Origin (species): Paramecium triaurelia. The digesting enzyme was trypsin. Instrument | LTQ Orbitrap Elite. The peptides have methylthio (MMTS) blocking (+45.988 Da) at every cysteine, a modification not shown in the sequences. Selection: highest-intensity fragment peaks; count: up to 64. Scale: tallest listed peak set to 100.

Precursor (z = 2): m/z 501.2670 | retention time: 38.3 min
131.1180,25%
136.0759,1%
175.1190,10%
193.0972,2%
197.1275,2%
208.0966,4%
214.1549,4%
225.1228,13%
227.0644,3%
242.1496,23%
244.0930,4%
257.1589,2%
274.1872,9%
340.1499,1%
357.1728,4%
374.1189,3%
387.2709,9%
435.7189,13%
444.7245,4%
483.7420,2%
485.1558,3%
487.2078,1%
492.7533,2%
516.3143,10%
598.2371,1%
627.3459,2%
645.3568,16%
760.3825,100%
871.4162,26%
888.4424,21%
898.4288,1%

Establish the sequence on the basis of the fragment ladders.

Precursor (2+) at m/z 501.2670: neutral mass 1000.519 Da.

y-ion series, C-terminus onward, starting at 19.018 (water plus a proton):
y1 175.1190: +156.1012 = R
y2 274.1872: +99.0682 = V
y3 387.2709: +113.0837 = L/I
y4 516.3143: +129.0434 = E
y5 645.3568: +129.0425 = E
y6 760.3825: +115.0257 = D
y7 888.4424: +128.0599 = Q
Intact peptide (MH+) less the final y ion: 113.08 = L/I

Start at 1.007 (a proton) and follow the b series from the N-terminus:
b2 242.1496: +241.1423 = possibly L/I + Q
b3 357.1728: +115.0232 = D

The peptide assignment is LQDEEIVR, for which the calculated mass is 1000.519 Da. Caveat: nothing in these steps tells L from I.

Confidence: confident, 99%
Fragment assignments: y6 760.3825; y7-NH3 871.4162; b2 242.1496; y7 888.4424; y5 645.3568; y7-H2O²⁺ 435.7189; b2-NH3 225.1228; y4 516.3143; y1 175.1190; y2 274.1872; y3 387.2709; b3 357.1728; internal QD 244.0930; y7²⁺ 444.7245; a2 214.1549; internal DEE 374.1189; prec-NH3²⁺ 492.7533; y2-NH3 257.1589; y5-H2O 627.3459; b3-NH3 340.1499; b5-NH3 598.2371